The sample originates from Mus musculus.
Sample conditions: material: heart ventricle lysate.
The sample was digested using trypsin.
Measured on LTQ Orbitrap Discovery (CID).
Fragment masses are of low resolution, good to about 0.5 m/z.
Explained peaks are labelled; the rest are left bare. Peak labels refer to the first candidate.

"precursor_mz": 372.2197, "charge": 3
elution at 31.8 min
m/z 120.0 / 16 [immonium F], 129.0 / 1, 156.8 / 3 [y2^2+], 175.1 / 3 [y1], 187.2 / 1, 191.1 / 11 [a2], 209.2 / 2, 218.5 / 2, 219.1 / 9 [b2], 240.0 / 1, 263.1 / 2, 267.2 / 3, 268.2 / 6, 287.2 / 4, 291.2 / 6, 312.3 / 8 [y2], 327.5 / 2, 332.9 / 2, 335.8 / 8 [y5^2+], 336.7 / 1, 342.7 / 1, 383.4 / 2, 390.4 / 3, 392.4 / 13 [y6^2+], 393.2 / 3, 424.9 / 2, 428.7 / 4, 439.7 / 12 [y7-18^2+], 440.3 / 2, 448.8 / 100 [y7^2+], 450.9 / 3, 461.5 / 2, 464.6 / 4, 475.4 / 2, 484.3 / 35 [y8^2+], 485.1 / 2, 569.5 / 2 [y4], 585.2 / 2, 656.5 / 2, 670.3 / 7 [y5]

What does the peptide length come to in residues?
The peptide is 9 residues long.

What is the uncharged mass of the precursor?
1113.637 Da, which is the difference m/z − 1.00728 multiplied by 3.

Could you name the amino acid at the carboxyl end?
It is arginine (R).

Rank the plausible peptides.
  FAILTEKHR (99%)

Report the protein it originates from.
Electron transfer flavoprotein-ubiquinone oxidoreductase, mitochondrial (Etfdh, Q921G7), residues 146 to 154.